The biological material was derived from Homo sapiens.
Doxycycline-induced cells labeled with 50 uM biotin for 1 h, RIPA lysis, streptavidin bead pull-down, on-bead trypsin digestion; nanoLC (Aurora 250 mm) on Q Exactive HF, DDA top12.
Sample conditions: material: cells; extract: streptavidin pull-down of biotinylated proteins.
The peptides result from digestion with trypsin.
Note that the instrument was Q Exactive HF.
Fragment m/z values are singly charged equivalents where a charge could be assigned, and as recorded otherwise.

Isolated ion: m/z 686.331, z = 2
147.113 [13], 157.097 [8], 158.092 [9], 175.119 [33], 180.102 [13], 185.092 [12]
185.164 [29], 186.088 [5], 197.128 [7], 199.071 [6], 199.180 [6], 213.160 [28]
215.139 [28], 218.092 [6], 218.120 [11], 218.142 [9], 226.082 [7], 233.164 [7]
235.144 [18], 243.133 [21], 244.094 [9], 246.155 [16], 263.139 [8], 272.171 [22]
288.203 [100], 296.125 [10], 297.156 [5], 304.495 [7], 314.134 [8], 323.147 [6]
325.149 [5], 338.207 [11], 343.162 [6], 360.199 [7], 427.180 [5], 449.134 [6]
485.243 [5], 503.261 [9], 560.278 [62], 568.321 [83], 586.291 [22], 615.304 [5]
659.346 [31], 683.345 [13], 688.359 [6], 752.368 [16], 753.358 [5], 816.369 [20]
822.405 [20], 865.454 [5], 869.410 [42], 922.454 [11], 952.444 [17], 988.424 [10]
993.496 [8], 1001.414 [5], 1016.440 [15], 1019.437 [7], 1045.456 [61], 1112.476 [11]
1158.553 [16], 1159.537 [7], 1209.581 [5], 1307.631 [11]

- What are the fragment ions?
  158.092: y1-NH3; 175.119: y1; 215.139: a2; 243.133: b2; 272.171: y2; 297.156: internal PAQ; 338.207: b3-H2O; 449.134: internal M[Oxidation]GED; 485.243: b4-H2O; 503.261: b4; 560.278: b5; 568.321: y5; 683.345: y6; 869.410: y8; 952.444: y9-CH4SO; 1016.440: y9

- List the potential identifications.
  ELIM[Oxidation]GEDPAQPR
Confidence in the match: firm

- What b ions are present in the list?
  b2, b4 and b5.

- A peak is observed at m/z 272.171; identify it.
  m/z 272.171 is y2: the last 2 residues (PR), charge 1+.

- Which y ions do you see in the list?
  y1, y2, y5, y6, y8 and y9.

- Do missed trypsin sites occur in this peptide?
  Count: 0.